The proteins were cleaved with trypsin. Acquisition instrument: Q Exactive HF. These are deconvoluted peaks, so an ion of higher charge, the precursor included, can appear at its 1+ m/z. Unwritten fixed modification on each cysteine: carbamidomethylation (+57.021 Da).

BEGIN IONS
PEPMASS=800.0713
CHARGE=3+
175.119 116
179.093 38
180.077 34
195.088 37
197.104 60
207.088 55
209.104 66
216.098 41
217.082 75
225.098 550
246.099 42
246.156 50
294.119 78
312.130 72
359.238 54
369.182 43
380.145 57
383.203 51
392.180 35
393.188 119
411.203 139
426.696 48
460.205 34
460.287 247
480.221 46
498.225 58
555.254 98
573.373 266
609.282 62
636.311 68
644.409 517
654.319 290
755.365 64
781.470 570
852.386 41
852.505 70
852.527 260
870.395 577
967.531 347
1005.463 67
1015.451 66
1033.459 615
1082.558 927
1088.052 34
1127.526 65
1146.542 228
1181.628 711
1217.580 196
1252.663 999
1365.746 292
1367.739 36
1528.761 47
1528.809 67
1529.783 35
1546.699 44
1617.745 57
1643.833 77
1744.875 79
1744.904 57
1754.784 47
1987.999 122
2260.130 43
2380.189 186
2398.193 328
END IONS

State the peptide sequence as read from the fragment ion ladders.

Converting the precursor at m/z 800.0713 (3+) to neutral mass gives 2397.192 Da.

Reading from the C-terminal end, the y series starts at water plus a proton (19.018):
y1 175.119: +156.101 = R
y2 246.156: +71.037 = A
y3 359.238: +113.082 = L/I
y4 460.287: +101.049 = T
y5 573.373: +113.086 = L/I
y6 644.409: +71.036 = A
y7 781.470: +137.061 = H
y8 852.505: +71.035 = A
y9 967.531: +115.026 = D
y10 1082.558: +115.027 = D
y11 1181.628: +99.070 = V
y12 1252.663: +71.035 = A
y13 1365.746: +113.083 = L/I
y14 1528.809: +163.063 = Y
y15 1643.833: +115.024 = D
y16 1744.875: +101.042 = T
y? 1987.999: +243.124 = a gap, perhaps D + K, or R + S
From the last y ion up to MH+: 410.20 = a gap, left open

b ladder (N-terminus first), start = proton (1.007):
b2 225.098: +224.091 = a gap, perhaps H + S
b3 312.130: +87.032 = S
b4 411.203: +99.073 = V
b6 555.254: +144.051 = a gap, perhaps G + S
b7 654.319: +99.065 = V
b8 755.365: +101.046 = T
b9 870.395: +115.030 = D
b10 1033.459: +163.064 = Y
b11 1146.542: +113.083 = L/I
b12 1217.580: +71.038 = A
b? 1546.699: +329.119 = a gap, left open
b? 1617.745: +71.046 = A
b? 1754.784: +137.039 = H

The steps fix [gap 224.091]SV[gap 144.051]VTDYLAVDDAHALTLAR, where a mass stands for residues that they leave open. I and L are not distinguished.

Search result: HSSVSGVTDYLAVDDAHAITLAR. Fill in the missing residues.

- HS: calculated 224.091, observed 224.091
- SG: calculated 144.053, observed 144.051
Total: 2397.192 Da calculated, 2397.192 Da from the precursor.

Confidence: near certain
Peak identities: 175.12 y1; 197.10 a2; 207.09 b2-H2O; 209.10 int(AH); 217.08 int(TD); 225.10 b2; 246.16 y2; 294.12 b3-H2O; 312.13 b3; 359.24 y3; 369.18 b8-H2O^2; 380.15 int(TDY); 383.20 a4; 392.18 int(DYL); 393.19 b4-H2O; 411.20 b4; 426.70 b9-H2O^2; 460.29 y4; 480.22 b5-H2O; 555.25 b6; 573.37 y5; 636.31 b7-H2O; 644.41 y6; 654.32 b7; 755.37 b8; 781.47 y7; 852.39 b9-H2O; 852.51 y8; 870.40 b9; 967.53 y9; 1005.46 a10; 1015.45 b10-H2O; 1033.46 b10; 1082.56 y10; 1146.54 b11; 1181.63 y11; 1217.58 b12; 1252.66 y12; 1365.75 y13; 1528.81 y14; 1546.70 b15; 1617.75 b16; 1643.83 y15; 1744.88 y16; 1754.78 b17; 1988.00 y19; 2398.19 precursor